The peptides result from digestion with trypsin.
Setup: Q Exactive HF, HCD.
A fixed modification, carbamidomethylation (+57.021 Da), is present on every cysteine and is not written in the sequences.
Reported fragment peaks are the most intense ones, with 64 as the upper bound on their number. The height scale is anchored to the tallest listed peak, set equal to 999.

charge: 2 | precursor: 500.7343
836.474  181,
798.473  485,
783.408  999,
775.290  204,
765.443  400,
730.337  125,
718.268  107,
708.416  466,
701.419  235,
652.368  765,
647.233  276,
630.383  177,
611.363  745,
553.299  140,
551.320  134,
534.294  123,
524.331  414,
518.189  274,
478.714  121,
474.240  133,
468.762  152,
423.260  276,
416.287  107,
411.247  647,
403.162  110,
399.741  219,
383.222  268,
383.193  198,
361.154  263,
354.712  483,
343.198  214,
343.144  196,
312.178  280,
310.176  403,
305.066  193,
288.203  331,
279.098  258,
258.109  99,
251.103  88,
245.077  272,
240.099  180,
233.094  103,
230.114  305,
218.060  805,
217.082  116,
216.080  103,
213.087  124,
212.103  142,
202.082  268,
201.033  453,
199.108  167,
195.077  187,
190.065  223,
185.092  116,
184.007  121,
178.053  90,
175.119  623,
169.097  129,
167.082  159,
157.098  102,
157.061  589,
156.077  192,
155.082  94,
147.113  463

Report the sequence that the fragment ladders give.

The precursor ion (m/z 500.7343, charge 2+) has a neutral mass of 999.454 Da.

y ladder, starting at 19.018 for water plus a proton, read from the C-terminus:
y1 147.113: +128.095 = K
y2 310.176: +163.063 = Y
y3 423.260: +113.084 = L/I
y4 551.320: +128.060 = Q
y5 652.368: +101.048 = T
y6 783.408: +131.040 = M
From the end of the y ladder to the whole peptide (MH+): 217.05 = a gap (could be C(+57.02) + G, in either order)

Sequence with mass gaps: [217.05 Da]MTQLYK. Any L could be I.

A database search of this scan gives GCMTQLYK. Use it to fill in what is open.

217.05: GC[Carbamidomethyl], 217.052 by calculation
Whole peptide: calculated 999.452 Da, measured 999.454.

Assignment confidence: 0.99
Marked peaks: 147.113 (y1); 310.176 (y2); 423.260 (y3); 551.320 (y4); 652.368 (y5); 783.408 (y6); 218.060 (b2); 534.294 (y4-NH3); 190.065 (a2); 343.144 (MTQ-H2O internal); 343.198 (TQL internal); 361.154 (MTQ internal); 474.240 (MTQL internal)